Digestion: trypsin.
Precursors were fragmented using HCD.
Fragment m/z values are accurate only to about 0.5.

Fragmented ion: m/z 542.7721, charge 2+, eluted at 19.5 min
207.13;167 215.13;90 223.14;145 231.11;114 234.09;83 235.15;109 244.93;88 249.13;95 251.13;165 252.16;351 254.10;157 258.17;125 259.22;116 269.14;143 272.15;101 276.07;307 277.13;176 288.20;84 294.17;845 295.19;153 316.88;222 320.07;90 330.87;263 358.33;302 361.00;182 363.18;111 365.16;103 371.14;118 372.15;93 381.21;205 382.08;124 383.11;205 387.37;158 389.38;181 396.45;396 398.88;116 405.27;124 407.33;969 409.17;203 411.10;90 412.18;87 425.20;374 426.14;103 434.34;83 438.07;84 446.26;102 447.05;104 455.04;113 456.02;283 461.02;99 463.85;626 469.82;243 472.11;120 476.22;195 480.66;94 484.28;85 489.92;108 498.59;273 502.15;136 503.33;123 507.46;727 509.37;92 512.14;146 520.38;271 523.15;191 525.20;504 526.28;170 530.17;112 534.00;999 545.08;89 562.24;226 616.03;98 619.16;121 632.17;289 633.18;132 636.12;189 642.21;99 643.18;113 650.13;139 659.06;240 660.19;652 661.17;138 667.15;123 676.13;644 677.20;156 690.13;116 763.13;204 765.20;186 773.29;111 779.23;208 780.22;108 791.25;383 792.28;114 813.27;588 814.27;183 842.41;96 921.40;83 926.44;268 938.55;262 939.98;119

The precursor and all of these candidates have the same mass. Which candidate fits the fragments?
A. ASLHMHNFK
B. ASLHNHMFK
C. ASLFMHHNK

B

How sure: 99%
Assigned peaks: 294.17 y2 | 425.20 y3 | 562.24 y4 | 676.13 y5 | 813.27 y6 | 407.33 y6++ | 926.44 y7 | 463.85 y7++ | 507.46 y8++ | 272.15 b3 | 409.17 b4 | 523.15 b5 | 660.19 b6 | 791.25 b7 | 276.07 y2-H2O | 254.10 b3-H2O | 773.29 b7-H2O | 921.40 b8-NH3 | 534.00 parent-H2O++ | 426.14 y3 isotope | 661.17 b6 isotope | 677.20 y5 isotope | 792.28 b7 isotope | 814.27 y6 isotope